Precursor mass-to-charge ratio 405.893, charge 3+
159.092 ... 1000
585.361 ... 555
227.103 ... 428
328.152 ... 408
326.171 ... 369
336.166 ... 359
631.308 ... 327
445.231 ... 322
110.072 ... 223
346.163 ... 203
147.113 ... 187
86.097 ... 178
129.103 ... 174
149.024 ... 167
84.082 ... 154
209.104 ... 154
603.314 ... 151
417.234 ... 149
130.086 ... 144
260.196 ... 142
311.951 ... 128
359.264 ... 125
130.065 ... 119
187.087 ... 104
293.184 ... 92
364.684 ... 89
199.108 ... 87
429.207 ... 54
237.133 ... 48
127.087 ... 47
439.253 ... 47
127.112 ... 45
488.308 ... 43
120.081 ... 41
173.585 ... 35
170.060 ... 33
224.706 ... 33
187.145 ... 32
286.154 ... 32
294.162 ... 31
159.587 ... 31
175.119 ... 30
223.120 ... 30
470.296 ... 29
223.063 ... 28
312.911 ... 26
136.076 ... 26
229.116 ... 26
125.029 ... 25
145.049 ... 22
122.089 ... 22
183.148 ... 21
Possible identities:
#1 HAHVWPEVLK - near certain
Chemical formula: C58H86N16O13 | Explained intensity: 81% | Cleavages seen: 8 of 9 | Termini: one end was not made by the enzyme
Explained peaks:
* 159.092 = W immonium
* 585.361 = y5+
* 227.103 = PE internal
* 328.152 = b3-H2O+
* 326.171 = PEV internal
* 631.308 = b5+
* 445.231 = b4+
* 110.072 = H immonium
* 346.163 = b3+
* 147.113 = y1+
* 86.097 = L/I immonium
* 129.103 = y1-H2O+
* 84.082 = K-NH3 immonium
* 209.104 = b2+
* 603.314 = a5+
* 417.234 = a4+
* 130.086 = y1-NH3+
* 260.196 = y2+
* 359.264 = y3+
* 293.184 = y5++
* 364.684 = b6++
* 199.108 = PE-CO internal
* 429.207 = b7++
* 237.133 = HV internal
* 439.253 = PEVL internal
* 488.308 = y4+
* 173.585 = b3++
* 286.154 = VW internal
* 223.120 = b4++
* 470.296 = y4-H2O+
* 122.089 = y2-NH3++

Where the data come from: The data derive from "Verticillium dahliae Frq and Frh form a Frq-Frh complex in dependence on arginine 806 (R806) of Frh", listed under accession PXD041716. The sample was obtained from Verticillium dahliae JR2. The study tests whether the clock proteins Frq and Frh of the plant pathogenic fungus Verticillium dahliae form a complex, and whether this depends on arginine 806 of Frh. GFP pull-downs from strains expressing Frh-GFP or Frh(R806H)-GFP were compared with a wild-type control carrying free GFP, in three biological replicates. Recorded for this sample: strain: JR2; material: mycelium; medium: simulated xylem medium; time: 2 days; extract: GFP pull-down eluate. Peptides were produced with trypsin as the protease. Analysis was carried out on Q Exactive HF. Where isotope peaks gave a fragment's charge, it was converted to its singly charged m/z.